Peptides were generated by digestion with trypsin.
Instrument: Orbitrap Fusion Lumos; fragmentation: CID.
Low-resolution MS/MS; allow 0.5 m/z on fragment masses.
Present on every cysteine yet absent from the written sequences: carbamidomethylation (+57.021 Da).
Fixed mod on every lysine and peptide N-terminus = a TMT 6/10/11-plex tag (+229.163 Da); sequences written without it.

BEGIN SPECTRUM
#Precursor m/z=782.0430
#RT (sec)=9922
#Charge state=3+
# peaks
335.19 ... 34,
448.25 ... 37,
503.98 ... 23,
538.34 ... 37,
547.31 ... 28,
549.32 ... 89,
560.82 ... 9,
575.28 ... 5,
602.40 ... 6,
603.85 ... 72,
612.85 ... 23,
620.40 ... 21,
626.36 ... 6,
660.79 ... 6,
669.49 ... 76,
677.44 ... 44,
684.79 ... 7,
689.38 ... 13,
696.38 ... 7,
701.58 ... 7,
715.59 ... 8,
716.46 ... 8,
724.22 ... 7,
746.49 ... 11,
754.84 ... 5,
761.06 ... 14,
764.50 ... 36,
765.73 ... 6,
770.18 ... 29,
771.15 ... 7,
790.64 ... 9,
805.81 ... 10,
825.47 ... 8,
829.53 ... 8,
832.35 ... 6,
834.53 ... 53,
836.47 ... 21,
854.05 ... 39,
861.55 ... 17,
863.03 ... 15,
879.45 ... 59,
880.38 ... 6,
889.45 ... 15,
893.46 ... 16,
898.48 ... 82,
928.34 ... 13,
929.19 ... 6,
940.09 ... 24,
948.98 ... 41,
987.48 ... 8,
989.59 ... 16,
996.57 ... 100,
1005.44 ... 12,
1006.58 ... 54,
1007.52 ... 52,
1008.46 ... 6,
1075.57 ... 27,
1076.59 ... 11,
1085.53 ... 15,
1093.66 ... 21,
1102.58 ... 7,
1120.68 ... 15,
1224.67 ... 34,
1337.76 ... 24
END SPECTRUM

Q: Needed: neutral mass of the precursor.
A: Subtract 1.00728 from the m/z and multiply the result by 3: 2343.107 Da.

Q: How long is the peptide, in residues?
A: It has 19 residues.

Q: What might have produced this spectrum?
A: ENTDFGLSMLQDSGATLCR (confidence 99%)

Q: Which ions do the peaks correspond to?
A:
mz,ion
996.57,b17-H2O++
549.32,y4+
898.48,b15++
669.49,b10++
603.85,b9-H2O++
879.45,y8+
1006.58,b7+
834.53,b13++
677.44,y6+
948.98,b16++
854.05,b14-H2O++
448.25,y3+
764.50,y7+
335.19,y2+
1224.67,b9+
547.31,b8++
1075.57,b8-H2O+
1337.76,b10+
940.09,b16-H2O++
503.98,b7++ or y9++
612.85,b9++
1093.66,b8+
836.47,b5+
620.40,y5+
861.55,y8-H2O+
989.59,b7-NH3+
893.46,b6+
863.03,b14++
1085.53,b18++
1120.68,y10+
889.45,b15-H2O++
689.38,b4+
1005.44,b17++
560.82,y10++
825.47,b13-H2O++
1102.58,y10-H2O+
626.36,y11++
880.38,y8+ isotope
602.40,y5-H2O+
754.84,y14++